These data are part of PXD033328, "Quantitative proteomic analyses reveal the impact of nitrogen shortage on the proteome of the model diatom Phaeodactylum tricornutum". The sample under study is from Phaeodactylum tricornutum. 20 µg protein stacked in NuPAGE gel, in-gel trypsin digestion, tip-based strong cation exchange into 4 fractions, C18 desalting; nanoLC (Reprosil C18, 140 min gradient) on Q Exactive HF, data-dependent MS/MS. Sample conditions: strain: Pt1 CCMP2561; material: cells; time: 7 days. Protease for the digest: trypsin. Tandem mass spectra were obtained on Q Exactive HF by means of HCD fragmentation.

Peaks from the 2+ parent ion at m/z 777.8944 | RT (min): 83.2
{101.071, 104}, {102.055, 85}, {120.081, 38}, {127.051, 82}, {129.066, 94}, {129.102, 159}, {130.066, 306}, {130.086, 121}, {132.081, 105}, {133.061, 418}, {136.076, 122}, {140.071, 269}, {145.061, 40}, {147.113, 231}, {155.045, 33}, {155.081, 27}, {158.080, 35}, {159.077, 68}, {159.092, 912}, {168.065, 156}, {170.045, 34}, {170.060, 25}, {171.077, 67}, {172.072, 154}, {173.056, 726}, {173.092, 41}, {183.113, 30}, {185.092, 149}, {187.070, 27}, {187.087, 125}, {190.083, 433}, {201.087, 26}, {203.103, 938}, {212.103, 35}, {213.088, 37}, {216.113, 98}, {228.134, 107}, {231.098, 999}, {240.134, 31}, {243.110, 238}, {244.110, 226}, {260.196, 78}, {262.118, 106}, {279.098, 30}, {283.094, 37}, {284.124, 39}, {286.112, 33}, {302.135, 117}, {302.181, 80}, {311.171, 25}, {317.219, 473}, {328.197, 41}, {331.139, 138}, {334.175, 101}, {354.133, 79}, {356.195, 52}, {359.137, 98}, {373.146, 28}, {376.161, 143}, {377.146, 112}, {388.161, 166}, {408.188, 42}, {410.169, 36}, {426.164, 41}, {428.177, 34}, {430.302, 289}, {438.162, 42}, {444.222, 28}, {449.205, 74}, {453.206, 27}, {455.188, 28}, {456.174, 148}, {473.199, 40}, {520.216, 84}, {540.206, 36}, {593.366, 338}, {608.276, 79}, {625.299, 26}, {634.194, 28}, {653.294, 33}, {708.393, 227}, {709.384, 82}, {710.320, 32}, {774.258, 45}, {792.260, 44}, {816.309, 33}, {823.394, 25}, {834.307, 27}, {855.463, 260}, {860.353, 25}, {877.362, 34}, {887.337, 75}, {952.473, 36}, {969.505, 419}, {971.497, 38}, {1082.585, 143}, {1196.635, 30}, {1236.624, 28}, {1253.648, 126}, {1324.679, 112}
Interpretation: TEAGNLNFDYLGLK, 0.99
Mods: none; Molecular formula: C70H107N17O23; Mass error: +1.1 ppm; Share of listed intensity explained: 53%; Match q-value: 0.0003; From protein: Chlorophyll a-b binding protein, chloroplastic (PTTT1_LOCUS40179, A0A8J9X6J9); Position in protein: 62-75; Species: Phaeodactylum tricornutum; Stretches of unproven order: T1-E2
Ion assignments: y_1 +K at 147.113 | y_2 +L at 260.196 | y_3 +G at 317.219 | y_4 +L at 430.302 | y_5 +Y at 593.366 | y_6 +D at 708.393 | y_7 +F at 855.463 | y_8 +N at 969.505 | y_9 +L at 1082.585 | y_10 +N at 1196.635 | y_11 +G at 1253.648 | y_12 +A at 1324.679 | b_2 +TE at 231.098 | b_3 +A at 302.135 | b_5 +GN at 473.199 | y_1-H2O at 129.102 | y_1-NH3 at 130.086 | y_8-NH3 at 952.473 | y_11-NH3 at 1236.624 | b_2-H2O at 213.088 | b_3-H2O at 284.124 | b_5-H2O at 455.188 | b_5-NH3 at 456.174 | a_2 at 203.103 | int. AG-CO at 101.071 | int. AG at 129.066 | int. GN at 172.072 | int. EA-CO at 173.092 | int. EA at 201.087 | int. NL at 228.134 | int. AGN at 243.110 | int. NF at 262.118 | int. DY at 279.098 | int. YLG at 334.175 | int. AGNL at 356.195 | int. NFD at 377.146 | int. FDY at 426.164 | int. DYLG at 449.205 | int. NFDY at 540.206 | Imm-E at 102.055 | Imm-F at 120.081 | Imm-Y at 136.076